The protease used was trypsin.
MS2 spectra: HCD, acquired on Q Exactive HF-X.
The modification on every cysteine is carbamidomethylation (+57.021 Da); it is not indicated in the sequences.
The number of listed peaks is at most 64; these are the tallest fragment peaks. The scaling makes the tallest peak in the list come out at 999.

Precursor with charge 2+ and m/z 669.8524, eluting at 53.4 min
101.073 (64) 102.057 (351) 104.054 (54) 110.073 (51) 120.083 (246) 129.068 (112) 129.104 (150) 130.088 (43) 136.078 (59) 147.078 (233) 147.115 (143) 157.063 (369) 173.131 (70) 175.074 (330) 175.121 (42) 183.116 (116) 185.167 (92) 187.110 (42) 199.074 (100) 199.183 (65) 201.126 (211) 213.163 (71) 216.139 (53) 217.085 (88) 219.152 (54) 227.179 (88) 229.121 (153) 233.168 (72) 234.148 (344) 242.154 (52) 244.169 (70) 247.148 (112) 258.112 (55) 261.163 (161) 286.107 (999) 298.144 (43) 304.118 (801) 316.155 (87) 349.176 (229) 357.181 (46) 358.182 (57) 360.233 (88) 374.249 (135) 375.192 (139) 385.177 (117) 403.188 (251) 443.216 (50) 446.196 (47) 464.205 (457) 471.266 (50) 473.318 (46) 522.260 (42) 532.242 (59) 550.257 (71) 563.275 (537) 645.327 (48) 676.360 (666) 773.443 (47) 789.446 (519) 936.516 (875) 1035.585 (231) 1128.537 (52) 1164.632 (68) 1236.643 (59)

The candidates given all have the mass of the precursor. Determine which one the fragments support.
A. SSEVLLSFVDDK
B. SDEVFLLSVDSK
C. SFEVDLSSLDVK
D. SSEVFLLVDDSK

D, that is, SSEVFLLVDDSK. Totals of matched b and y ions: 7 for A, 3 for B, 1 for C and 14 for D.

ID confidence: 99%
Peaks accounted for: b3-18 286.107, y8 936.516, b3 304.118, y6 676.360, y5 563.275, y7 789.446, y4 464.205, b2-18 157.063, E immonium 102.057, y2 234.148, b2 175.074, b4 403.188, F immonium 120.083, a2 147.078, y9 1035.585, y3 349.176, EV-28 internal 201.126, FL internal 261.163, EV internal 229.121, y1-18 129.104, y1 147.115, a4 375.192, FLL internal 374.249, b4-18 385.177, VF internal 247.148, SE-18 internal 199.074, LV-28 internal 185.167, VFL internal 360.233, SE internal 217.085, LL internal 227.179, SEV internal 316.155, FL-28 internal 233.168, b5 550.257, LV internal 213.163, y10 1164.632, LL-28 internal 199.183, b5-18 532.242, VF-28 internal 219.152, y2-18 216.139, b6-18 645.327, y4-18 446.196, VFLL internal 473.318, y1-17 130.088, SEV-18 internal 298.144, a5 522.260